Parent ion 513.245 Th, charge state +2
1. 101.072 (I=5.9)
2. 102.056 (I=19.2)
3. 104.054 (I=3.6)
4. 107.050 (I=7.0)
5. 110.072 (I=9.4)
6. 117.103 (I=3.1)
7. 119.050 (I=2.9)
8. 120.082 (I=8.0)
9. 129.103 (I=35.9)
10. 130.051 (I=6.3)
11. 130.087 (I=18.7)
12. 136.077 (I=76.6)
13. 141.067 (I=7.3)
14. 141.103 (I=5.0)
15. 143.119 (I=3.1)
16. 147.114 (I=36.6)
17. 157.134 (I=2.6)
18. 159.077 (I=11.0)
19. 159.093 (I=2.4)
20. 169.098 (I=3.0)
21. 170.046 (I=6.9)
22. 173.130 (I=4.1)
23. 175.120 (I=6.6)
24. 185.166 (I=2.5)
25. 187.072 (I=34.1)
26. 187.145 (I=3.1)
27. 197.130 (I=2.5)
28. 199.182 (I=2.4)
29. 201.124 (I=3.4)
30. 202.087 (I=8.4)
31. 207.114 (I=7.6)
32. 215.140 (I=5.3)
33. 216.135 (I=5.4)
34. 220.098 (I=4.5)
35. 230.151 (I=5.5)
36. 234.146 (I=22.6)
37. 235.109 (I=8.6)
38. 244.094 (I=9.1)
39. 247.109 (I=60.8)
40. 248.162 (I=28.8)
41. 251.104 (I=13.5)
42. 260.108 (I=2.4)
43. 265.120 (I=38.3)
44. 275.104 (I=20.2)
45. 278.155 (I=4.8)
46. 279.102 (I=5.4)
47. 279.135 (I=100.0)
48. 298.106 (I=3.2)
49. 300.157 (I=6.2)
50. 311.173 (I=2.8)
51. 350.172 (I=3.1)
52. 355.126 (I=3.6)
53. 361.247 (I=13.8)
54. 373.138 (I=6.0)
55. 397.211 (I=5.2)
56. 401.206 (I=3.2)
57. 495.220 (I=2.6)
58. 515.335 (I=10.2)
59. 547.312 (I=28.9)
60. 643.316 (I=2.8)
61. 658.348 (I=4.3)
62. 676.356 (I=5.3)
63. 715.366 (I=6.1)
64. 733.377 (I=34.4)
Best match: EYGEGELTK
Confidence in the match: almost certain
Molecular formula: C44H68N10O18 | Explained intensity: 55% | Bonds covered: 6 of 8 | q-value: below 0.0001 | Protein: Mitochondrial import inner membrane translocase subunit (TIM12, Q5AMM6) | Protein's organism: Candida albicans | Observed mass: 1024.475 Da | Order not fixed by the main ion series: E1-Y2, G5-E6
Fragment assignments:
- a1, 102.056
- y1-H2O, 129.103
- y1-NH3, 130.087
- immonium Y, 136.077
- y1, 147.114
- GE-CO internal, 159.077
- GE internal, 187.072
- LT-CO internal, 187.145
- LT-H2O internal, 197.130
- LT internal, 215.140
- y2-H2O, 230.151
- GEG internal, 244.094
- y2, 248.162
- a2, 265.120
- b2-H2O, 275.104
- GEL internal, 300.157
- y3, 361.247
- GEGE internal, 373.138
- GELT internal, 401.206
- y5, 547.312
- y6-H2O, 658.348
- y6, 676.356
- y7-H2O, 715.366
- y7, 733.377

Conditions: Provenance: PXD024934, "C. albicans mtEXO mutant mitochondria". Species sampled: Candida albicans. Sample details: material: isolated mitochondria; extract: FASP trypsin digest. Enzyme used for proteolysis: trypsin. The instrument was LTQ Orbitrap Elite, and the fragmentation method was HCD.